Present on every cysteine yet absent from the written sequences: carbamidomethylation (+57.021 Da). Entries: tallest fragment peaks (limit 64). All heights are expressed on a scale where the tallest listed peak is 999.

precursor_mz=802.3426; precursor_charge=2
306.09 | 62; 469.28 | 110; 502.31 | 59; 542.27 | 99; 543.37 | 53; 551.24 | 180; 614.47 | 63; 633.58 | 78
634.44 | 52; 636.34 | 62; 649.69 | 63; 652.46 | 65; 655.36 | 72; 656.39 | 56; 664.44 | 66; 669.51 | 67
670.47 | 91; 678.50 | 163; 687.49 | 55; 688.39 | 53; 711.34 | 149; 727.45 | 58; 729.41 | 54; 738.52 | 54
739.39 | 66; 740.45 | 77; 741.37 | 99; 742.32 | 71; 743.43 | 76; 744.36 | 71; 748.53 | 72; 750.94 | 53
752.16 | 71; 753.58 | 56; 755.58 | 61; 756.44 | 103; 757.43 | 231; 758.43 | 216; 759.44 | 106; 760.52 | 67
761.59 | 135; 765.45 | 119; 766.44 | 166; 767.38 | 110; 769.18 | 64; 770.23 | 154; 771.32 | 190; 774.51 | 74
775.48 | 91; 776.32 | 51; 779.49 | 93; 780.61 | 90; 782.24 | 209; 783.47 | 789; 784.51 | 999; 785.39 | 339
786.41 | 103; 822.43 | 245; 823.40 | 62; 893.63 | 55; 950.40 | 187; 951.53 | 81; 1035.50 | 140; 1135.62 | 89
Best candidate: [+27.9949]-GYGYGQGAGTLNM[+15.9949]DR (confidence 0.90)
Modified residues: formylation on the N-terminus and oxidation on M13 | Theoretical neutral mass: 1602.6733 Da | Explained intensity: 24% | Bond coverage: 9 of 14 | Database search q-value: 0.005 | Organism: Homo sapiens
Peak assignments: 306.09 b3 | 469.28 b4 | 551.24 y4 | 636.34 b6-H2O | 664.44 y5 | 678.50 y13^2+ | 711.34 b7 | 765.45 y6 | 782.24 b8 | 822.43 y7 | 823.40 y7 13C | 950.40 y9 | 951.53 y9 13C | 1035.50 b11-H2O | 1135.62 y11

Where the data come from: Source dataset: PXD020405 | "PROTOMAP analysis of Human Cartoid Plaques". This one is from Homo sapiens. Conditions of this sample: material: carotid atherosclerotic plaque tissue; clinical group: carotid atherosclerosis; method: SDS-PAGE in-gel tryptic digest, label-free LC-MS/MS; fraction: gel band 22. Digestion: trypsin. The data were collected using CID fragmentation. MS2 resolution: low (0.5 m/z tolerance).